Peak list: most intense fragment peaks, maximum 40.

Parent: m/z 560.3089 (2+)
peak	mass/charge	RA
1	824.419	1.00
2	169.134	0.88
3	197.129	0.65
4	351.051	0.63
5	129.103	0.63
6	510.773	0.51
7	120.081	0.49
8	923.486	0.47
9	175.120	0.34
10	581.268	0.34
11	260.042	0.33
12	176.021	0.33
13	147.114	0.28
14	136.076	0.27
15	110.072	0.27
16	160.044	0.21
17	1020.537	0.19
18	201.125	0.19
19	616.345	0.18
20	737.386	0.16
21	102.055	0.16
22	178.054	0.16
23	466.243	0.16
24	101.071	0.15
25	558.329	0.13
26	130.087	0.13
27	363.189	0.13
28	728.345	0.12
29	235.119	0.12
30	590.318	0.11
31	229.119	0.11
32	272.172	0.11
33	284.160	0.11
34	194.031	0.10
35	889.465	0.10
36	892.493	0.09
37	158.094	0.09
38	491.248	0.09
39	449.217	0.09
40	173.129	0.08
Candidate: VPVSFVQSEK (prob. 99%)
Precursor error: +5.4 ppm
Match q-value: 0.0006
Protein match: Leiomodin-3 (Lmod3, E9QA62)
Residues: 90-99
Organism: Mus musculus
Measured neutral mass: 1118.603 Da
Ion assignments: {"101.071": "immonium Q", "102.055": "immonium E", "120.081": "immonium F", "129.103": "y1-H2O", "130.087": "y1-NH3", "147.114": "y1", "169.134": "a2", "197.129": "b2", "284.160": "int PVS", "363.189": "y3", "491.248": "y4", "510.773": "y9++", "590.318": "y5", "737.386": "y6", "824.419": "y7", "923.486": "y8", "1020.537": "y9"}

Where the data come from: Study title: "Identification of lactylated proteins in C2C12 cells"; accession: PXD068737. Species sampled: Mus musculus. The sample: strain: C2C12; material: cells; treatment: lactate; dose: 50 mM; extract: anti-lactyl-lysine immunoprecipitation. The peptides come from proteins digested with trypsin. Acquired on Orbitrap Exploris 480 with HCD.